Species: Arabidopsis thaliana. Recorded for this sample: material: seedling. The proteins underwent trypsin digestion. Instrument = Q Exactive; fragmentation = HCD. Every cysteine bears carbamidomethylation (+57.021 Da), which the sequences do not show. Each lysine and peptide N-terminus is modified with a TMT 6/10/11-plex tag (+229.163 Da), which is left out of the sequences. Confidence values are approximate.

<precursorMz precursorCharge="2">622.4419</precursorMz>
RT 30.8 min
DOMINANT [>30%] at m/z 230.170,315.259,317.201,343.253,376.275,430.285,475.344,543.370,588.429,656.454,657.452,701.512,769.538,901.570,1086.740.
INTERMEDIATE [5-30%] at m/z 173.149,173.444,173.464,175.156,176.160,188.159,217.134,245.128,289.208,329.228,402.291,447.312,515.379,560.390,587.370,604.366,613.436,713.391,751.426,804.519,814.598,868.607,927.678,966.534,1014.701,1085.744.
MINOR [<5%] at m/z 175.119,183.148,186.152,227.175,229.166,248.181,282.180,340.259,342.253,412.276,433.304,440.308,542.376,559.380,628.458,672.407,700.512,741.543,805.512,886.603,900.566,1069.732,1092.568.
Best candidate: SLIILVK [near certain, 99%]
PTMs: only the fixed ones; Formula: C54[13C]8H112N10[15N]2O13; Monoisotopic mass: 1242.8681 Da; Error: +0.9 ppm; Matched intensity: 56%; Bond coverage: 6 of 6; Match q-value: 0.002; Order taken from the database: none
Peaks accounted for: 230.170 -> intact tag | 543.370 -> b3 | 656.454 -> b4 | 376.275 -> y1 | 430.285 -> b2 | 769.538 -> b5 | 701.512 -> y4 | 588.429 -> y3 | 475.344 -> y2 | 317.201 -> b1 | 814.598 -> y5 | 868.607 -> b6 | 927.678 -> y6 | 402.291 -> a2 | 613.436 -> precursor-H2O^2 | 515.379 -> a3 | 289.208 -> a1 | 412.276 -> b2-H2O | 628.458 -> a4 | 741.543 -> a5 | 227.175 -> internal LI | 340.259 -> internal LII